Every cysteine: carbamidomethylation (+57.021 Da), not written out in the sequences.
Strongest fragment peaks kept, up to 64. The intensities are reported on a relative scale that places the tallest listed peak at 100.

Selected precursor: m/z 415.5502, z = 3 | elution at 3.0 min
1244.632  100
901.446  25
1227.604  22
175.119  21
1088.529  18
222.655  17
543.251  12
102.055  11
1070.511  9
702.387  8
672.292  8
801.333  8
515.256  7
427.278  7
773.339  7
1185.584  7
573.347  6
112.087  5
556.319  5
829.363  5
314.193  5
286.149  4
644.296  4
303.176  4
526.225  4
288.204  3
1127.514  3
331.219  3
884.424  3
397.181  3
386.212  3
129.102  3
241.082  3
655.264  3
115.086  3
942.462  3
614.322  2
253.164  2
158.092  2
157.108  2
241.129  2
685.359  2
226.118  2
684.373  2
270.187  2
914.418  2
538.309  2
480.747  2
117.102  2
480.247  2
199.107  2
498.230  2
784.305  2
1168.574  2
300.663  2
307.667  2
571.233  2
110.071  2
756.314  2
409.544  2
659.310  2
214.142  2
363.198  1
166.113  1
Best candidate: REQEEELRR
Certainty: 99%
Other contenders: nothing close
Formula: C49H85N19O19
Calculated monoisotopic mass: 1243.6269 Da
Intensity explained: 73%
Observed mass: 1243.629 Da
Residues the ladder does not order: Q3-E4
Peak identities: imm E 102.055; imm R-NH3 112.087; y1-H2O 157.108; y1-NH3 158.092; y2 2+ 166.113; y1 175.119; y3-NH3 2+ 214.142; y3 2+ 222.655; b2 286.149; y2-NH3 314.193; y2 331.219; a3 386.212; b3-NH3 397.181; p-H2O 3+ 409.544; y3-NH3 427.278; y7 2+ 480.247; y7 2+ 13C 480.747; a4 515.256; b4-NH3 526.225; b4 543.251; y4-NH3 556.319; y4 573.347; a5 644.296; b5-NH3 655.264; b5 672.292; y5-H2O 684.373; y5-NH3 685.359; y5 702.387; a6 773.339; b6-NH3 784.305; b6 801.333; b7 914.418; y7-NH3 942.462; b8 1070.511; y8 1088.529; p 1244.632

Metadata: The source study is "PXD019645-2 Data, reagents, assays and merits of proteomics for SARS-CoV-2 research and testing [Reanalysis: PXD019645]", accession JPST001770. The protease here was trypsin. Spectra from Orbitrap Fusion Lumos.